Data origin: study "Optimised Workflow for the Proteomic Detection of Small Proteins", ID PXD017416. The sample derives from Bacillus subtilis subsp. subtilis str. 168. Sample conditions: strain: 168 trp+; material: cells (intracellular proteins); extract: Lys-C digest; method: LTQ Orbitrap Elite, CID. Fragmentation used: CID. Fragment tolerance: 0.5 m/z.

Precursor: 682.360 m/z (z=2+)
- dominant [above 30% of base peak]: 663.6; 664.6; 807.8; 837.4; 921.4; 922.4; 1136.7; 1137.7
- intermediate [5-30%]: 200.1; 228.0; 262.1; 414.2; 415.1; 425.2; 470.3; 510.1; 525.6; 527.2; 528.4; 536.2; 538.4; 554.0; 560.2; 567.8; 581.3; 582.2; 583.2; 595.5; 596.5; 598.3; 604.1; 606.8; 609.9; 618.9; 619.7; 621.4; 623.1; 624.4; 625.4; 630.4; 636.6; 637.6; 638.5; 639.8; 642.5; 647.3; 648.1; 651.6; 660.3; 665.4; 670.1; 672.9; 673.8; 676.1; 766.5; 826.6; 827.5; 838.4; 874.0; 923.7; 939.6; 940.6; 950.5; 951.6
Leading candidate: NIGELAEVLYDK (prob. 99%)
PTMs: none
Elemental formula: C61H98N14O21
Explained intensity: 41%
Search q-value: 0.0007
From protein: Polyketide biosynthesis acyl-carrier-protein AcpK (acpK, Q7PC63)
Position in protein: 67-78
Taxon: Bacillus subtilis
Observed mass: 1362.705 Da
Assigned peaks: 200.1 is a2, 262.1 is y2, 414.2 is b4, 425.2 is y3, 527.2 is b5, 538.4 is y4, 581.3 is b6-NH3, 598.3 is b6, 625.4 is y11^2+, 766.5 is y6, 826.6 is b8, 827.5 is b8 iso1, 837.4 is y7, 838.4 is y7 iso1, 939.6 is b9, 940.6 is b9 iso1, 950.5 is y8, 951.6 is y8 iso1, 1136.7 is y10, 1137.7 is y10 iso1